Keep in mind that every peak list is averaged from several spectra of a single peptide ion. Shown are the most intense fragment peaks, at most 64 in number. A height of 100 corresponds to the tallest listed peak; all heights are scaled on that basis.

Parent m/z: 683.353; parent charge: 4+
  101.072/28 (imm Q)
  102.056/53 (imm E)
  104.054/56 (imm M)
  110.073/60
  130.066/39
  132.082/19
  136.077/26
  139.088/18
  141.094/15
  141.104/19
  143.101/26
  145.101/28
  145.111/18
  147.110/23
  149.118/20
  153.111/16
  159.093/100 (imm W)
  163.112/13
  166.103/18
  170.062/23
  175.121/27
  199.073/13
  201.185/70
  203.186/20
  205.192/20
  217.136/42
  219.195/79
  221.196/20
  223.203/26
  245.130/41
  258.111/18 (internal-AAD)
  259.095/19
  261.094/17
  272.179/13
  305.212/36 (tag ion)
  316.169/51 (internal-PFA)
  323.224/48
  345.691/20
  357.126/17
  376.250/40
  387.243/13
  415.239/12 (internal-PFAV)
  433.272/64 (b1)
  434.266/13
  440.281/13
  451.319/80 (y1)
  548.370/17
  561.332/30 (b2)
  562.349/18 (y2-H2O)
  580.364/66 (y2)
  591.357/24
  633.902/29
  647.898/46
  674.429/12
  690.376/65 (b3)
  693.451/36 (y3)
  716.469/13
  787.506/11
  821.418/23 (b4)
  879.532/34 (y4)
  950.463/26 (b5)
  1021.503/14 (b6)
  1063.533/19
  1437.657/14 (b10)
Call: [iTRAQ8plex]-QQEMEAADTEPFAVWLEK[iTRAQ8plex] (prob. 0.99)
Modifications: an iTRAQ 8-plex tag on the N-terminus and an iTRAQ 8-plex tag on K18; Formula: C108[13C]14H188N28[15N]2O38S; Monoisotopic mass: 2729.3832 Da; Intensity explained: 42%; Bonds covered: 11 of 17; Protein match: Glutamate--cysteine ligase (gshA, P0A6W9); Order not shown by the fragments: A7-E10, P11-V14

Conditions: Derived from Escherichia coli. Fragmented by HCD.